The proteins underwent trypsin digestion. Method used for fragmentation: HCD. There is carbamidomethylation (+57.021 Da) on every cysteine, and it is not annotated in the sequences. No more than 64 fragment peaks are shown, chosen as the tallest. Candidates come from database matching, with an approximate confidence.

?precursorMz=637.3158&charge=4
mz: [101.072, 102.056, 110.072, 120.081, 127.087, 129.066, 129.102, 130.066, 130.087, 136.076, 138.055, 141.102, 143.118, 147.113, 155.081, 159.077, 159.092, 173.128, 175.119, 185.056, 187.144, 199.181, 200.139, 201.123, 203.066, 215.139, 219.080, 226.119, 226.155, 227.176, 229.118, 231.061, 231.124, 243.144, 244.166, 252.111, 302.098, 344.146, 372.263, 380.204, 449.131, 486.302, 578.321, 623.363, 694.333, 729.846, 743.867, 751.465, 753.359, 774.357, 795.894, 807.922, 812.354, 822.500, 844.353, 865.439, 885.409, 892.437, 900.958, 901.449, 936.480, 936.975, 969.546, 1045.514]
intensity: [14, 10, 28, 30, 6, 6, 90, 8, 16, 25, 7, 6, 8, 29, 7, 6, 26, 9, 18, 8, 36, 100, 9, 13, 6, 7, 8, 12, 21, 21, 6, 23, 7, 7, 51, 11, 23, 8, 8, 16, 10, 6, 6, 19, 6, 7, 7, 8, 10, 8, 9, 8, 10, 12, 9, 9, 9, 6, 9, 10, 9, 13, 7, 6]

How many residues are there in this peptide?
22 residues in total.

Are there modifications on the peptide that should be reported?
Yes, the peptide has oxidation on M6.

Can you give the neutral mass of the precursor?
Result 2545.234 Da; calc: (m/z − 1.00728) × 4.

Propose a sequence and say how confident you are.
LLDDAM[+15.9949]AADKSDEWFAKHNKPK (0.99)

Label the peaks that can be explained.
102.056 is imm(E); 110.072 is imm(H); 120.081 is imm(F); 129.102 is y1-H2O; 130.087 is y1-NH3; 147.113 is y1; 159.092 is imm(W); 185.056 is int SD-H2O; 199.181 is a2; 200.139 is int AK; 201.123 is int LD-CO; 203.066 is int SD; 219.080 is int AM[+15.9949]; 226.155 is y2-H2O; 227.176 is b2; 229.118 is int LD; 231.061 is int DD; 243.144 is int NK; 244.166 is y2; 252.111 is int HN; 302.098 is int DDA; 344.146 is int LDD; 372.263 is y3; 380.204 is int KHN; 449.131 is int DDAM[+15.9949]; 486.302 is y4; 578.321 is y9(2+); 623.363 is y5; 743.867 is y12(2+); 751.465 is y6; 807.922 is y13(2+); 822.500 is y7; 865.439 is y14(2+); 892.437 is y15-NH3(2+); 900.958 is y15(2+); 936.480 is y16(2+); 936.975 is y16(2+)+i; 969.546 is y8; 1045.514 is y18(2+)

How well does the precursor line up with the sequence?
The theoretical m/z is 637.3141, which gives an error of +2.7 ppm.

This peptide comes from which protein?
Glyoxalase domain-containing protein 4 (GLOD4, Q9HC38), residues 289 to 310.